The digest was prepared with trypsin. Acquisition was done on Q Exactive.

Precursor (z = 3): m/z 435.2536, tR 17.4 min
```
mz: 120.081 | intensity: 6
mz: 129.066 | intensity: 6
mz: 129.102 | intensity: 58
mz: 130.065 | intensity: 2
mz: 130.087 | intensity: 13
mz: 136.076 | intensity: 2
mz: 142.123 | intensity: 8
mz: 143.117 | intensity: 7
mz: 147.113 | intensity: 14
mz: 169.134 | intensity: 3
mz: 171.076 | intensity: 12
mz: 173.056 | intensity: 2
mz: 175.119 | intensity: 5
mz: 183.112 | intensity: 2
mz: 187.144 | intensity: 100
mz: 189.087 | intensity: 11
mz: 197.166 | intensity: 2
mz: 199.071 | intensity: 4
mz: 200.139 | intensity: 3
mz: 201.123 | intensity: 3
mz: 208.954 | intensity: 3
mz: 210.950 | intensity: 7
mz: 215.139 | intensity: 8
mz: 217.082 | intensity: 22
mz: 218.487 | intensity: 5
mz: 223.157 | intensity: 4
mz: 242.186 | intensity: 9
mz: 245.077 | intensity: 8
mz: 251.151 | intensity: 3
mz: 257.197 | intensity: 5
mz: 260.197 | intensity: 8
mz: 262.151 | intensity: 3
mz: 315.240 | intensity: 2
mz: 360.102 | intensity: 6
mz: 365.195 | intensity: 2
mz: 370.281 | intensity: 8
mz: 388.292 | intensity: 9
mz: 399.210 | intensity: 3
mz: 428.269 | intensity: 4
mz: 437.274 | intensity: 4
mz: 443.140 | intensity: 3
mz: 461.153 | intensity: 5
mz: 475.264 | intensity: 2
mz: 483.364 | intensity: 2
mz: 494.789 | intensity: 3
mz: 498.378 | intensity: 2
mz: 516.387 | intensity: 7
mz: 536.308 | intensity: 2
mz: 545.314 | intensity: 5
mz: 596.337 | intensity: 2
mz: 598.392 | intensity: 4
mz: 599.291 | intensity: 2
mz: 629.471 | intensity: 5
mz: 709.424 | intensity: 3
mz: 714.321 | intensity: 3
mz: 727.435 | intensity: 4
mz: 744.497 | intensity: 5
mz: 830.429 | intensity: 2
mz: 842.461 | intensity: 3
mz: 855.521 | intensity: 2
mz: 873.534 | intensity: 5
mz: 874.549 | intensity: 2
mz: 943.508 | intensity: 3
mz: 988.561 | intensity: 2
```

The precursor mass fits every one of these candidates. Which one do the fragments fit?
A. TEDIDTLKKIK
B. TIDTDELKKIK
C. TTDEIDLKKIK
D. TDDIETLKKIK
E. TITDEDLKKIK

E
Matched b and y fragment ions: 6 for A, 10 for B, 7 for C, 7 for D and 13 for E.

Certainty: 0.99
Peak assignments: y1-H2O = 129.102, y1-NH3 = 130.087, y1 = 147.113, a2 = 187.144, TD-CO internal = 189.087, TD-H2O internal = 199.071, b2 = 215.139, TD internal = 217.082, y2-H2O = 242.186, DE internal = 245.077, KK internal = 257.197, y2 = 260.197, y5 2+ = 315.240, DED internal = 360.102, y3-H2O = 370.281, y3 = 388.292, y7-H2O 2+ = 428.269, y7 2+ = 437.274, TDED internal = 461.153, LKKI internal = 483.364, y8 2+ = 494.789, y4-H2O = 498.378, y4 = 516.387, y9-H2O 2+ = 536.308, y9 2+ = 545.314, y5 = 629.471, y6 = 744.497, y7-H2O = 855.521, y7 = 873.534, y8 = 988.561